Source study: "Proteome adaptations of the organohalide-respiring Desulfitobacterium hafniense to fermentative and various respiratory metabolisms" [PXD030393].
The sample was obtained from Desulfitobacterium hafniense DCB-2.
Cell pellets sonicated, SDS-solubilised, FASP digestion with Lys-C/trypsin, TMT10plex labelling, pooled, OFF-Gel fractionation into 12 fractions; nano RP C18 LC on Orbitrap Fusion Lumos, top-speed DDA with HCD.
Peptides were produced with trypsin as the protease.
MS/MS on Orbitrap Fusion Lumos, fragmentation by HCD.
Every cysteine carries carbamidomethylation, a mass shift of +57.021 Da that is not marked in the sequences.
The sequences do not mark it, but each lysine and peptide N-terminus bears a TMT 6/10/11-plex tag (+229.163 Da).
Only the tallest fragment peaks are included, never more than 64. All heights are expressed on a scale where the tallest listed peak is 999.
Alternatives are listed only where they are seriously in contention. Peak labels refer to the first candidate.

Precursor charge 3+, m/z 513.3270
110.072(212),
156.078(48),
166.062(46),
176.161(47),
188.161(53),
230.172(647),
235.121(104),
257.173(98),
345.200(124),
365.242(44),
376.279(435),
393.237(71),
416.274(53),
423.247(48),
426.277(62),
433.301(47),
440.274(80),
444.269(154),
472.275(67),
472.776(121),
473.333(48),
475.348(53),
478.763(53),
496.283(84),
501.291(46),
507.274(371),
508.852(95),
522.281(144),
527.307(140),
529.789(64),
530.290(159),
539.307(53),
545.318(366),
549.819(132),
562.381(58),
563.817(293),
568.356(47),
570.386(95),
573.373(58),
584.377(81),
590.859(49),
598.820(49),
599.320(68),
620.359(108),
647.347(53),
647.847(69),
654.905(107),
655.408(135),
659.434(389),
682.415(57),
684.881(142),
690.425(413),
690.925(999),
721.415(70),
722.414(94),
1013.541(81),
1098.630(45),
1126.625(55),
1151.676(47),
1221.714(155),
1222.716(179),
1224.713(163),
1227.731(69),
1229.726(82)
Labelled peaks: 376.279 -> y1 +K, 475.348 -> y2 +V, 562.381 -> y3 +S, 659.434 -> y4 +P, 508.852 -> y5^2 +K, 573.373 -> y6^2 +E, 393.237 -> b1 +Y, 522.281 -> b2 +E, 440.274 -> b3^2 +K, 365.242 -> a1, 230.172 -> whole tag
Leading candidate: YEKPSVK 99%
PTMs: only the fixed ones
Formula: C63[13C]12H123N12[15N]3O18
Precursor mass error: +7.0 ppm
Matched intensity: 24%
Cleavages seen: 6 of 6
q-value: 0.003
Protein match: Small ribosomal subunit protein bS21 (rpsU, B8FUM7)
Protein positions: 38-44
Species: Desulfitobacterium hafniense
Neutral mass: 1536.959 Da